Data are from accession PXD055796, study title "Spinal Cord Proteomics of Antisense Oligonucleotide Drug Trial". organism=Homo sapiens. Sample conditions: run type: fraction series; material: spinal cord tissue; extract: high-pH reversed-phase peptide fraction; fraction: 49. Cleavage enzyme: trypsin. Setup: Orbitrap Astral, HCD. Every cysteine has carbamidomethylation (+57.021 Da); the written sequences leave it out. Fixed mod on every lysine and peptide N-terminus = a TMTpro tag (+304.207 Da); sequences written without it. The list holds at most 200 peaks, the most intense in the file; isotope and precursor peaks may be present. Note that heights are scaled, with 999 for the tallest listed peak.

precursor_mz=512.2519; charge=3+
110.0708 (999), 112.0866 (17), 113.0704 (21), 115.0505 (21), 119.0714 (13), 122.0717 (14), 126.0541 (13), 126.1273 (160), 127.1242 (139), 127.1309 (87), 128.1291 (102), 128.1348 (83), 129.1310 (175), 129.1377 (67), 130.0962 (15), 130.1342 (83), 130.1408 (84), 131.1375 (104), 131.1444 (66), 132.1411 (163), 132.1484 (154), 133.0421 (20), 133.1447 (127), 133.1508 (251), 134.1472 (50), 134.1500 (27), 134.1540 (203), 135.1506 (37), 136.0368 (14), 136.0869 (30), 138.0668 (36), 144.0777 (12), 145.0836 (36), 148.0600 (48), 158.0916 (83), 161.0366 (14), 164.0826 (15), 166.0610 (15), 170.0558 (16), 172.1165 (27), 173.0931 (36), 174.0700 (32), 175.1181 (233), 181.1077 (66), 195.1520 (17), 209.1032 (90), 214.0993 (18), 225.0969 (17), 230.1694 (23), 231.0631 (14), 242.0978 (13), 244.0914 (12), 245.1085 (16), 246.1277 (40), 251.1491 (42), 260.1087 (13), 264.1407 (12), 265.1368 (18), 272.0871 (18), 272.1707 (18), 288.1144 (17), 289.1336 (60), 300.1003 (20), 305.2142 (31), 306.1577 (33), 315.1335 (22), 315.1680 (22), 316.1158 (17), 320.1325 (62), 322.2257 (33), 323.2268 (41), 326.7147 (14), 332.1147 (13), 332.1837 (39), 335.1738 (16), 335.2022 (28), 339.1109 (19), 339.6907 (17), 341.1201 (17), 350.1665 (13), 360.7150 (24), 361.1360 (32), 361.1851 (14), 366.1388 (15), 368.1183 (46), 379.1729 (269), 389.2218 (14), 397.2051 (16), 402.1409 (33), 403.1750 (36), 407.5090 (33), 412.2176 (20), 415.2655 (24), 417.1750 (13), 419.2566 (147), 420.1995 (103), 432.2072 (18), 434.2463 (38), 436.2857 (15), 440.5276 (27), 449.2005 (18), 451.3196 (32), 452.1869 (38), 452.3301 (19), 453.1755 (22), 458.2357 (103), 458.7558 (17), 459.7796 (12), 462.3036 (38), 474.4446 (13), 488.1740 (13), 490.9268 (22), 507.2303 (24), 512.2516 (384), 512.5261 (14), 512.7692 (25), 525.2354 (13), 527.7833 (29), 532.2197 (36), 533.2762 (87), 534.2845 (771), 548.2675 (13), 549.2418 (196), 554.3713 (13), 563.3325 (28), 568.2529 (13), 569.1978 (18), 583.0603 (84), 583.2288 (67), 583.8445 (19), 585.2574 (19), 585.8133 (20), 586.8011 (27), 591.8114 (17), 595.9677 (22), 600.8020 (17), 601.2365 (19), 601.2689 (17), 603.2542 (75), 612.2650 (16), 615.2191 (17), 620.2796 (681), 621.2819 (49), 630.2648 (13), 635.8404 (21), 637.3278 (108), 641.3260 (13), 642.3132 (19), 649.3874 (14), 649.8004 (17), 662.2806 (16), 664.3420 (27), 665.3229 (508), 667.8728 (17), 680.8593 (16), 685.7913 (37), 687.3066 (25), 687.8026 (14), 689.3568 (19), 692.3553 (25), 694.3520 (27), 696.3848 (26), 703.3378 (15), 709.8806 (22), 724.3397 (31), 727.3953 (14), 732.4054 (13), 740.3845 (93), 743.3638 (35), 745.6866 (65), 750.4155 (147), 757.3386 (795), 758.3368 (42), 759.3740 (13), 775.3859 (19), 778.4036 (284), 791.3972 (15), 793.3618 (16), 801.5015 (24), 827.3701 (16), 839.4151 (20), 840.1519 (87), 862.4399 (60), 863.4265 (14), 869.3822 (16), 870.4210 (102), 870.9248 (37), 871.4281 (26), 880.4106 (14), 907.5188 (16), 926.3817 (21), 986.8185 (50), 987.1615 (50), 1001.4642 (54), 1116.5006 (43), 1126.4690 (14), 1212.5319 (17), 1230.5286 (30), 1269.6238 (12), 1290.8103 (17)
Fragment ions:
  110.0708 imm(H)
  112.0866 imm(R-NH3)
  126.1273 tag reporter
  127.1242 tag reporter
  127.1309 tag reporter
  128.1291 tag reporter
  128.1348 tag reporter
  129.1310 tag reporter
  129.1377 tag reporter
  130.1342 tag reporter
  130.1408 tag reporter
  131.1375 tag reporter
  131.1444 tag reporter
  132.1411 tag reporter
  132.1484 tag reporter
  133.1447 tag reporter
  133.1508 tag reporter
  134.1472 tag reporter
  134.1500 tag reporter
  134.1540 tag reporter
  135.1506 tag reporter
  158.0916 y1-NH3
  175.1181 y1
  181.1077 int HA-CO
  209.1032 int HA
  244.0914 int EN
  251.1491 int IH
  289.1336 y2-NH3
  305.2142 tag ion
  306.1577 y2
  379.1729 y6²⁺
  403.1750 y3-NH3
  419.2566 b1
  420.1995 y3
  452.1869 int HAEN
  458.2357 b5²⁺
  512.2516 prec³⁺
  532.2197 y4-NH3
  534.2845 b2
  549.2418 y4
  603.2542 y5-NH3
  620.2796 y5
  621.2819 y5 13C
  637.3278 a3
  665.3229 b3
  750.4155 a4
  757.3386 y6
  758.3368 y6 13C
  778.4036 b4
  870.4210 y7
  871.4281 y7 13C
  1001.4642 y8
  1116.5006 y9
Best candidate: NDMIHAENMR
Est. probability: 99%
Molecular formula: C56[13C]7H104N18[15N]2O20S2
Theoretical neutral mass: 1533.7353 Da
Precursor mass error: -0.9 ppm
Cleavages seen: 9 of 9
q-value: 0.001
From protein: Moesin (MSN, P26038)
Precursor neutral mass: 1533.734 Da
Order not fixed by the main ion series: none